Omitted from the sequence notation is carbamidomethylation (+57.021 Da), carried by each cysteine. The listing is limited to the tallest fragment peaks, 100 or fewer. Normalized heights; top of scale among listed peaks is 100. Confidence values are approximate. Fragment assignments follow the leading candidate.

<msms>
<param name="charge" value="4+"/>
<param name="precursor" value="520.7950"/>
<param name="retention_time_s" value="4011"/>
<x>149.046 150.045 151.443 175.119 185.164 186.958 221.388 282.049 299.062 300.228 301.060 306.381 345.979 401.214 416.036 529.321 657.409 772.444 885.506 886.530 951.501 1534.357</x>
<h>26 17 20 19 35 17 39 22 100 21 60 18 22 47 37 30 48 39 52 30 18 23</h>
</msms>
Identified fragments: y1 +R 175.119; y3 +PE 401.214; y5 +KK 657.409; y6 +D 772.444; y7 +L 885.506; a2 185.164
Best candidate: IVLDHAFGQTILDKKPER
Estimated probability: 0.90
PTMs: none | Monoisotopic mass: 2079.1477 Da | Error: +1.5 ppm | Matched intensity: 33% | Cleavages seen: 5 of 17 | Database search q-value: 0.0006 | Order not fixed by the main ion series: I1-I11, P16-E17

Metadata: Organisms in this study: Streptococcus pneumoniae TIGR4 and Streptococcus pneumoniae D39. Filtered lysates separated on Superdex 75 SEC; fractions 4-5 concentrated (10 kDa cutoff), run on 12% SDS-PAGE, Coomassie-stained bands excised and trypsin-digested; LC-MS/MS on Q Exactive HF. Sample details: strain: TIGR4; genotype: wild type; material: cell lysate; extract: size-exclusion fractions 4-5, >10 kDa, SDS-PAGE band. Enzymatic digestion was performed using trypsin. Acquired on Q Exactive HF.